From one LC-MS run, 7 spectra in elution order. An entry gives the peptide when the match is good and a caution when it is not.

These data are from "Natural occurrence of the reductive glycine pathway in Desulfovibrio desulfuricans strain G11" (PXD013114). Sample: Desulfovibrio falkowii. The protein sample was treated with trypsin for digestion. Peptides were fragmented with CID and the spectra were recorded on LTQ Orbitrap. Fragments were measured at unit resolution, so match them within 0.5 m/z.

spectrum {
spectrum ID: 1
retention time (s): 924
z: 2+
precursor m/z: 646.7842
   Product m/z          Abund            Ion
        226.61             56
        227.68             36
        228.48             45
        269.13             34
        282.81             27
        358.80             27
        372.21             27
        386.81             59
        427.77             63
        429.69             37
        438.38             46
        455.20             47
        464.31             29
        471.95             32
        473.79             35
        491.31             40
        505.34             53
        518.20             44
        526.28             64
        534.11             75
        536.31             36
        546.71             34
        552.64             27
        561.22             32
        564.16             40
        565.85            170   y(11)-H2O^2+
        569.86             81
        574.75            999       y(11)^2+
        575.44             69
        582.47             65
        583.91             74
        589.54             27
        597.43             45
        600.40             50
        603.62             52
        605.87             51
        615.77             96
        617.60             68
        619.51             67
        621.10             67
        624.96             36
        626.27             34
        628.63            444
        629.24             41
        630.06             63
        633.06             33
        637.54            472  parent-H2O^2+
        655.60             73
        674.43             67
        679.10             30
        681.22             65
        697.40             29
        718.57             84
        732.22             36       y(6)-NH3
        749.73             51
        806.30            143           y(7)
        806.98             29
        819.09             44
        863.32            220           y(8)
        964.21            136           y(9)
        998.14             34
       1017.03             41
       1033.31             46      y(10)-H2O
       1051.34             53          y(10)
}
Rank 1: GSPSTGGC(pam)PAMEK
Match confidence: 95%

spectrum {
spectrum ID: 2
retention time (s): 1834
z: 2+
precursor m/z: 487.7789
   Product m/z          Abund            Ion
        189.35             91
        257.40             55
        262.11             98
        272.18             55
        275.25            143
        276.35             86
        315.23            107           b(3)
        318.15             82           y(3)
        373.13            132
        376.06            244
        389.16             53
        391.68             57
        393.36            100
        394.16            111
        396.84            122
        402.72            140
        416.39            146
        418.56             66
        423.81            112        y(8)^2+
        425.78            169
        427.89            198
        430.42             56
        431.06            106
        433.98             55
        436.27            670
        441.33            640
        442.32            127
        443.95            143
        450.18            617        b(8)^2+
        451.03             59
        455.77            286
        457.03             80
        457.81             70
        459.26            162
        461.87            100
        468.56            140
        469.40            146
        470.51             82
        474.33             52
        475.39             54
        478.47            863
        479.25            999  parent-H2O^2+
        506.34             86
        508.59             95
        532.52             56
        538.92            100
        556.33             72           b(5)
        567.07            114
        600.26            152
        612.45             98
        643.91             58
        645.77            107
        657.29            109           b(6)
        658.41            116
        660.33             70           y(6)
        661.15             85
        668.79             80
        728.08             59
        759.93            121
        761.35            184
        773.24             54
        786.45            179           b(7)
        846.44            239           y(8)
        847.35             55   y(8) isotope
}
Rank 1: KADKLTEIG
Match confidence: 80%

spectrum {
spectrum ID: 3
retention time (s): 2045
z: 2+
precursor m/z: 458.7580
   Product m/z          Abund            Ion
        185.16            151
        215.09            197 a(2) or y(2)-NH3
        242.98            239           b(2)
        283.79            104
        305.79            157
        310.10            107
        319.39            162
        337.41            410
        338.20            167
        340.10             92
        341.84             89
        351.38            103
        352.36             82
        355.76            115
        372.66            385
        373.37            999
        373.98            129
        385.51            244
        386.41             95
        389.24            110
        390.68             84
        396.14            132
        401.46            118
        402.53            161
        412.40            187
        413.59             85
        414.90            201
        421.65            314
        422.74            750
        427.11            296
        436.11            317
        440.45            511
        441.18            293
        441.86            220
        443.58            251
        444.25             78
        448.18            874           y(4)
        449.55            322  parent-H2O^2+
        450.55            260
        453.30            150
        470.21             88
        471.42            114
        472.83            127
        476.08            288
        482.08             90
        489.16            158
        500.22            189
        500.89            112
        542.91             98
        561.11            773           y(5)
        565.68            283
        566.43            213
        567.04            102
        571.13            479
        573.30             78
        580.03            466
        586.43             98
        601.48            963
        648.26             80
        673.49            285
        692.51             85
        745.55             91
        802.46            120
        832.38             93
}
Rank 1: EIIIESGR
Match confidence: 45%

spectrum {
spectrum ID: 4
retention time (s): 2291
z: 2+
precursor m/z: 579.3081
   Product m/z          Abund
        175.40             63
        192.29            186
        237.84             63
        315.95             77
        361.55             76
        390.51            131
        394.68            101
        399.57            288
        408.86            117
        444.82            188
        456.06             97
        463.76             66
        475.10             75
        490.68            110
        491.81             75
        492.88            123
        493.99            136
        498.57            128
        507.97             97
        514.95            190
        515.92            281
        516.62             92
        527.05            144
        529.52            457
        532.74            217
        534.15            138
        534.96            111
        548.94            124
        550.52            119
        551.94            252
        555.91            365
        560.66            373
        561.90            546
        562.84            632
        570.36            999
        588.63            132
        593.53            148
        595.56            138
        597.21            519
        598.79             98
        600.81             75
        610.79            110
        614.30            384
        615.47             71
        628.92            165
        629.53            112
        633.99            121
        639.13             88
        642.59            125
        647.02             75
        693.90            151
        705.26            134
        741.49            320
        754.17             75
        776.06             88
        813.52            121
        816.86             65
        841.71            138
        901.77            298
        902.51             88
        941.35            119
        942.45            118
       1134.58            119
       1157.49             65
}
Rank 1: no reliable match

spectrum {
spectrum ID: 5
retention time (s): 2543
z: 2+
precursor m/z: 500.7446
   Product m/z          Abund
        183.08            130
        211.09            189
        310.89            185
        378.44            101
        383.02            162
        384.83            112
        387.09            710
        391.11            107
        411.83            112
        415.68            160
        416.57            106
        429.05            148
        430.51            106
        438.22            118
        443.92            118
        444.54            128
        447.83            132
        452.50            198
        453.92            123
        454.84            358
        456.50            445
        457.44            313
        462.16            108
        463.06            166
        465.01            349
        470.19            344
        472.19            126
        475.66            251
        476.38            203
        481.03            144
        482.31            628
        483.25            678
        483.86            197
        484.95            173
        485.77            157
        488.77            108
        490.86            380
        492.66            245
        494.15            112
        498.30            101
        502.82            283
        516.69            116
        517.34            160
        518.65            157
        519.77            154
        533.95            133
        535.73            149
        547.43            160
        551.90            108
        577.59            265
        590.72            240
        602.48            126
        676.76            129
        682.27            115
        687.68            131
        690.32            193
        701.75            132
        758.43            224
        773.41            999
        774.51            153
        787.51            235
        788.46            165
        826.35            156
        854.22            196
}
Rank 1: no confident match

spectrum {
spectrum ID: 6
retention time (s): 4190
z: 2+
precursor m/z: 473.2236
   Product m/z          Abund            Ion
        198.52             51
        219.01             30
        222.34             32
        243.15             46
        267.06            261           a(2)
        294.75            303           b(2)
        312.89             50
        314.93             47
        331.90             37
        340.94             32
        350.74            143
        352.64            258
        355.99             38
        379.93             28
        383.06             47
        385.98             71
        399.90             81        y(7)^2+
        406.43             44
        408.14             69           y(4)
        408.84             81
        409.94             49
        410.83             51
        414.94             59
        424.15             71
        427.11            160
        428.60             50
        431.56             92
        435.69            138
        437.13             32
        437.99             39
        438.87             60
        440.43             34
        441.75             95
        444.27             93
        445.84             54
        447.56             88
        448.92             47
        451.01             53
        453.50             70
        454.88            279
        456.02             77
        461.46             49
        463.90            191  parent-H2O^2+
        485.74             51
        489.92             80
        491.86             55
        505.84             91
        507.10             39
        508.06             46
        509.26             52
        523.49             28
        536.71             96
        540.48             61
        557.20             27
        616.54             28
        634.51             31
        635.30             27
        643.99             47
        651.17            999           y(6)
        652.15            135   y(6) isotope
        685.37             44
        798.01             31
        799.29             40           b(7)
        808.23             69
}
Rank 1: FFDQFGGK
Match confidence: 75%

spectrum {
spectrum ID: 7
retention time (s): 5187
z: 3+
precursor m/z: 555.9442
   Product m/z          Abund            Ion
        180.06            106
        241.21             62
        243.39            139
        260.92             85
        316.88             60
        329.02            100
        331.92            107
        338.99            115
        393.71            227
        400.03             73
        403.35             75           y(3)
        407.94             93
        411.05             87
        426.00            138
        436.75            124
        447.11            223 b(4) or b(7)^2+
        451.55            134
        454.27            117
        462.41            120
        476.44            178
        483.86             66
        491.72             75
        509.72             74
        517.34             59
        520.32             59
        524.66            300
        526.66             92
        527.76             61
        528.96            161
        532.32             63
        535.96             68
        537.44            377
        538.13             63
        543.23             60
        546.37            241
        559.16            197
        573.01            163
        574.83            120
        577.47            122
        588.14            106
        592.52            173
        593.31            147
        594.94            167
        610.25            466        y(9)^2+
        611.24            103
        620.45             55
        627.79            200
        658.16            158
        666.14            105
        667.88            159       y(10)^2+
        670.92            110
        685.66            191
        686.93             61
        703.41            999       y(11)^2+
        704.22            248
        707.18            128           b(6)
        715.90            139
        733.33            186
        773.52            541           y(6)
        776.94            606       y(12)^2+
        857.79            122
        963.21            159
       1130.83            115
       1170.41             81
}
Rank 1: LM(ox)ADPYWQELQKK
Match confidence: 85%